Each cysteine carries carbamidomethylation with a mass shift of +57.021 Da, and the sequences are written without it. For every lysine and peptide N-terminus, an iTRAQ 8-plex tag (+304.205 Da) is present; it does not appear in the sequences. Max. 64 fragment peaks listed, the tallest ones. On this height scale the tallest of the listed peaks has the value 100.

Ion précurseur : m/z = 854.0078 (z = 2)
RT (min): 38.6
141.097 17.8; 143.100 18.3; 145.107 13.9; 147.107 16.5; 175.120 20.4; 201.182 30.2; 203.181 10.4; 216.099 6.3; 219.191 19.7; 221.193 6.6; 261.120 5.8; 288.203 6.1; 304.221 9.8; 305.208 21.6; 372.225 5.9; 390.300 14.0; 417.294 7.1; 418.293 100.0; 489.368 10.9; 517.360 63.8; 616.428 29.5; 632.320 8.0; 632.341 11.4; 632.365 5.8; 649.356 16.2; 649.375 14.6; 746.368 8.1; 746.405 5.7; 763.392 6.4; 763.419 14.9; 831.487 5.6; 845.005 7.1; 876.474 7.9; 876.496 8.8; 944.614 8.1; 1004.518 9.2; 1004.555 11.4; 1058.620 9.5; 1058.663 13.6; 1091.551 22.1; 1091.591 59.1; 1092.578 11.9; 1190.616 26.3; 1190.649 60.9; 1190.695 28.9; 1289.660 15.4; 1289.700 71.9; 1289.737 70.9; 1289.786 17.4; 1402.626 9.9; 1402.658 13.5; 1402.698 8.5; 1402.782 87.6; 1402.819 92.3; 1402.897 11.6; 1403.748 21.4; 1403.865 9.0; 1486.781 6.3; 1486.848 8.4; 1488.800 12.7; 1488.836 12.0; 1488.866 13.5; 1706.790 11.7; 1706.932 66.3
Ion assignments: 175.120 y1 +R, 288.203 y2 +L, 649.375 y5 +PYT, 763.419 y6 +N, 876.496 y7 +L, 1004.555 y8 +Q, 1091.591 y9 +S, 1190.649 y10 +V, 1289.737 y11 +V, 418.293 b1 +L, 517.360 b2 +V, 616.428 b3 +V, 944.614 b6 +SQL, 1058.663 b7 +N, 372.225 y3-NH3, 632.341 y5-NH3, 746.368 y6-NH3, 1402.782 b10-NH3, 390.300 a1, 489.368 a2, 845.005 prec-H2O²⁺, 216.099 internal SQ
Candidates:
* LVVSQLNPYTLR [99%]
Modifications: only the fixed ones; Formula: C71[13C]7H131N20[15N]O21; Explained intensity: 46%; Backbone bonds with an ion: 9 of 11; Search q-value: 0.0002; Species: Felis catus; Precursor neutral mass: 1706.001 Da

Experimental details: Species sampled: Felis catus. Proteins were digested with trypsin. Data were collected on TripleTOF 5600.